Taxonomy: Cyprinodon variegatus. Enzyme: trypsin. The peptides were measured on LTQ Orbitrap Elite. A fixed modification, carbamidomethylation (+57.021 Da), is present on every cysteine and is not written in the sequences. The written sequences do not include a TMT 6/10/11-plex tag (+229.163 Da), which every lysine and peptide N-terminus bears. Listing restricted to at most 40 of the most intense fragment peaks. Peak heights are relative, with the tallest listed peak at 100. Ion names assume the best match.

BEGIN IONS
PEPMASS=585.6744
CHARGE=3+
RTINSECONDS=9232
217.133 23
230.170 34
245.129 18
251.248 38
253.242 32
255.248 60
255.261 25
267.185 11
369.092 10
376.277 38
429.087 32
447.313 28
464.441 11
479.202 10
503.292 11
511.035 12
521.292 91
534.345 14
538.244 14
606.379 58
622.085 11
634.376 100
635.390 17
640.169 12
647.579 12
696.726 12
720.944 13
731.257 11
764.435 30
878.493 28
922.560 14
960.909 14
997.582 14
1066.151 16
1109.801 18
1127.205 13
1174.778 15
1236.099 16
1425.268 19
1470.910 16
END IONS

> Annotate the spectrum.
y1 = 376.277; y2 = 447.313; y3 = 534.345; y4 = 635.390; y5 = 764.435; b3 = 521.292; b4 = 634.376; b6 = 878.493; a4 = 606.379; tag ion = 230.170

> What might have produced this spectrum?
SFGIPFIETSAK 0.99

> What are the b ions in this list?
b3, b4 and b6.

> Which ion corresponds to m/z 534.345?
At m/z 534.345 the ion is y3, which denotes the last 3 residues (SAK), charge 1+.

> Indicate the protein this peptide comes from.
GTPase KRas (A0A3Q2CHR9), residues 136 to 147; number of other genes with the same peptide: 1.